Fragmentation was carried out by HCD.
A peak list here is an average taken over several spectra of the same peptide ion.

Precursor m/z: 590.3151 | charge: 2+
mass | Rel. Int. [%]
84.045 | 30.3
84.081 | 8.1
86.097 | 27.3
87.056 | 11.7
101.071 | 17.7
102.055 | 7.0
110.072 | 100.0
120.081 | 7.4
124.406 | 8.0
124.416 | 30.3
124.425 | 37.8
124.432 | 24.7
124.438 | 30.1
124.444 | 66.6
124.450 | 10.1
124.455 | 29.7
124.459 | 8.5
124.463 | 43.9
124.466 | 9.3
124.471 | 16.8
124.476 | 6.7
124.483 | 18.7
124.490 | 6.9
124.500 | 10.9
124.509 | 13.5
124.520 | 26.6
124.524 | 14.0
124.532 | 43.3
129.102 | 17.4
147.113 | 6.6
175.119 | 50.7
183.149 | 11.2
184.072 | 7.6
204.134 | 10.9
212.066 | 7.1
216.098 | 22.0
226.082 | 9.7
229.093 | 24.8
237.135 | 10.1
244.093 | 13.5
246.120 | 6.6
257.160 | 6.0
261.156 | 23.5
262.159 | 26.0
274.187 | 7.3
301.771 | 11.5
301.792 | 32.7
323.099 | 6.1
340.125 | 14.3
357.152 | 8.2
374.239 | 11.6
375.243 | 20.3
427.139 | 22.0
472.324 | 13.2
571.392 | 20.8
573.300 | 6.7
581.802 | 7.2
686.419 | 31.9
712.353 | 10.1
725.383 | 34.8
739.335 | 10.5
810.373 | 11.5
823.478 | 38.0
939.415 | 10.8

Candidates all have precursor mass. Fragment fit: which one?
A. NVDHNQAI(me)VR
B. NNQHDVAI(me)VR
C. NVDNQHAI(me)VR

B; NNQHDVAI(me)VR. A count of matched b and y ions gives 3 for A, 8 for B and 3 for C.

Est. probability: 99%
Fragment ions: 84.045 immonium Q-17, 86.097 immonium L/I, 87.056 a1, 101.071 immonium Q, 110.072 immonium H, 175.119 y1, 212.066 b2-17, 229.093 b2, 257.160 y2-17, 274.187 y2, 340.125 b3-17, 357.152 b3, 472.324 y4, 571.392 y5, 581.802 precursor-17^2, 686.419 y6, 823.478 y7